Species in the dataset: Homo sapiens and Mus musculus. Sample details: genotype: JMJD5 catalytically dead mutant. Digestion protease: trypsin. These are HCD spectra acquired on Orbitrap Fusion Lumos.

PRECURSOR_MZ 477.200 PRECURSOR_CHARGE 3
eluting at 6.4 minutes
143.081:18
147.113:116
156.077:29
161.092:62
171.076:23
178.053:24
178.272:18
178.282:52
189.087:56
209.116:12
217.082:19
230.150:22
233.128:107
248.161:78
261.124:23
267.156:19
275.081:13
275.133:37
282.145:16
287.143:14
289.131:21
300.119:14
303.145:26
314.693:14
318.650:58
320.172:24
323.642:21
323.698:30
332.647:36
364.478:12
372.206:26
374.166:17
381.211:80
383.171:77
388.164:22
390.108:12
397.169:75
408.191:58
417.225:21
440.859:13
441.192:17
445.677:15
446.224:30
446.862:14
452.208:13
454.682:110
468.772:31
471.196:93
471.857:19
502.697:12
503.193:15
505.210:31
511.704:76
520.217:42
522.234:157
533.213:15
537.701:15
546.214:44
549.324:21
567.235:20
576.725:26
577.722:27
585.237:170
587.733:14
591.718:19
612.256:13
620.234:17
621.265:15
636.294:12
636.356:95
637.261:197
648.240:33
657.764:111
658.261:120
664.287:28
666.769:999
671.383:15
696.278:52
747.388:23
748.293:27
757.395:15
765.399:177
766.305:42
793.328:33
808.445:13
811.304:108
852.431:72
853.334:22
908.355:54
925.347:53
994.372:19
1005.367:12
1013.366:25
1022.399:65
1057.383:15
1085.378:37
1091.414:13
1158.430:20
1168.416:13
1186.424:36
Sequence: PYRC(+57.02)SEDNC(+57.02)TK
Estimated probability: 99%
Runners-up: nothing close
Modified residues: carbamidomethylation on C4 and carbamidomethylation on C9; Explained intensity: 64%; Bond coverage: 10 of 10; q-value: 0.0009
Assigned peaks: y1 (147.113), y2 (248.161), y3 (408.191), y4 (522.234), y5 (637.261), y6 (766.305), y7 (853.334), y8 (1013.366), y9 2+ (585.237), y10 2+ (666.769), b2 (261.124), b3 (417.225), b3 2+ (209.116), b4 2+ (289.131), b5 (664.287), b5 2+ (332.647), b6 (793.328), b6 2+ (397.169), b7 (908.355), b7 2+ (454.682), b8 (1022.399), b8 2+ (511.704), b9 2+ (591.718), y2-H2O (230.150), y4-NH3 (505.210), y5-NH3 (620.234), y6-H2O (748.293), y9-NH3 2+ (576.725), y10-H2O 2+ (657.764), y10-NH3 2+ (658.261), b5-H2O 2+ (323.642), b6-H2O 2+ (388.164), b7-H2O 2+ (445.677), b8-NH3 (1005.367), b8-H2O 2+ (502.697), b8-NH3 2+ (503.193), a2 (233.128), a5 (636.294), prec-H2O 3+ (471.196), SE-CO internal (189.087), SE internal (217.082), NC(+57.02) internal (275.081), YR internal (320.172), DNC(+57.02) internal (390.108), RC(+57.02)SE internal (533.213), YRC(+57.02)S internal (567.235)